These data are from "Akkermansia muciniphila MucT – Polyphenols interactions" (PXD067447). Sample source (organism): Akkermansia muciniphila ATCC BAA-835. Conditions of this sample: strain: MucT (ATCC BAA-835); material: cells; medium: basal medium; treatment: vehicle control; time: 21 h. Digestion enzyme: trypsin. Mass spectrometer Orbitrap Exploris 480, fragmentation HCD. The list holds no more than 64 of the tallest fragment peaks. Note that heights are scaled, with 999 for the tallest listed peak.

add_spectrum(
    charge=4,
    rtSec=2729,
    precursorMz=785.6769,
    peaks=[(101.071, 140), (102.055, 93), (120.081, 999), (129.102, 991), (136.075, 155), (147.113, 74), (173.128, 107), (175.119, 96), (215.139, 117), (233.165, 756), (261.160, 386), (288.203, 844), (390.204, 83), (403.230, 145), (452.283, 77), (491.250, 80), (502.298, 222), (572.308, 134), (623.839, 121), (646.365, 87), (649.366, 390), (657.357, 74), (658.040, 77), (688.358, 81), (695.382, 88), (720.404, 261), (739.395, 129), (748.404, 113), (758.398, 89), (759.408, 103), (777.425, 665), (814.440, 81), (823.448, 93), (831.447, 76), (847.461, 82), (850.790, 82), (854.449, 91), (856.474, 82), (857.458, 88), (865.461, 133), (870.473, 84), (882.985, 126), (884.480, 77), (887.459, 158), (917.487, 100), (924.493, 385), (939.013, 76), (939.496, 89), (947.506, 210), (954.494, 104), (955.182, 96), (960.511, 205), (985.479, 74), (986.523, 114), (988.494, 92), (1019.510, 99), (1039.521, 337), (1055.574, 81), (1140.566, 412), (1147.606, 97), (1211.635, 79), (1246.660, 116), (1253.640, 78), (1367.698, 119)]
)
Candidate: FLETVKEGDKVEGIVKNITDFGAFVDLR
Probability: 50%
Alternatives: FLETVKEGDKVEGLVKNITDFGAFVDLR 50%
I/L variants: identical fragment masses.
Annotation (best match): 175.119 y1; 288.203 y2; 403.230 y3; 502.298 y4; 649.366 y5; 720.404 y6; 777.425 y7; 924.493 y8; 1039.521 y9; 1140.566 y10; 1367.698 y12; 748.404 y13^2; 882.985 y16^2; 947.506 y17^2; 1211.635 y22^2; 850.790 y23^3; 917.487 y25^3; 960.511 y26^3; 261.160 b2; 390.204 b3; 491.250 b4; 847.461 b7; 1019.510 b9; 1147.606 b10; 1246.660 b11; 623.839 b11^2; 688.358 b12^2; 739.395 b20^3; 759.408 y7-H2O; 572.308 b5-H2O; 887.459 b8-NH3; 233.165 a2; 215.139 int(IT); 102.055 immonium E; 120.081 immonium F